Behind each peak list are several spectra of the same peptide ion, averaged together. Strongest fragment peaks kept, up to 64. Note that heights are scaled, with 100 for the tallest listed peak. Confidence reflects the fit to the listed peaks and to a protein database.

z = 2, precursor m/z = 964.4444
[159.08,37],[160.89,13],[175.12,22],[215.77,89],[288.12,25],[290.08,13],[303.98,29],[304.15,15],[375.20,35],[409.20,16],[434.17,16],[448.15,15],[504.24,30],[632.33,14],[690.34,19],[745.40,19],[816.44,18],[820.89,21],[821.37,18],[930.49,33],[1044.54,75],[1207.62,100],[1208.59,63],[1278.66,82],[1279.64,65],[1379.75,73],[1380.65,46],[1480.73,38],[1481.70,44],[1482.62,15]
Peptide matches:
- SAEC(+57.02)TTAYNNALKEAER	99%
Chemical formula: C78H126N24O31S
Matched intensity: 57%
From protein: UPF0441 protein YgiB (ygiB, P0ADT2)
Assigned peaks:
[159.08,37] b_2,[160.89,13] unassigned,[175.12,22] y_1,[215.77,89] unassigned,[288.12,25] b_3,[290.08,13] internal-EC(+57.02),[303.98,29] unassigned,[304.15,15] y_2,[375.20,35] y_3,[409.20,16] unassigned,[434.17,16] internal-C(+57.02)TTA,[448.15,15] b_4,[504.24,30] y_4,[632.33,14] y_5,[690.34,19] y_12^2,[745.40,19] y_6,[816.44,18] y_7,[820.89,21] y_14^2,[821.37,18] unassigned,[930.49,33] y_8,[1044.54,75] y_9,[1207.62,100] y_10,[1208.59,63] unassigned,[1278.66,82] y_11,[1279.64,65] unassigned,[1379.75,73] unassigned,[1380.65,46] unassigned,[1480.73,38] y_13,[1481.70,44] unassigned,[1482.62,15] unassigned

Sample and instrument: Species of origin: Escherichia coli. Fragmentation used: HCD.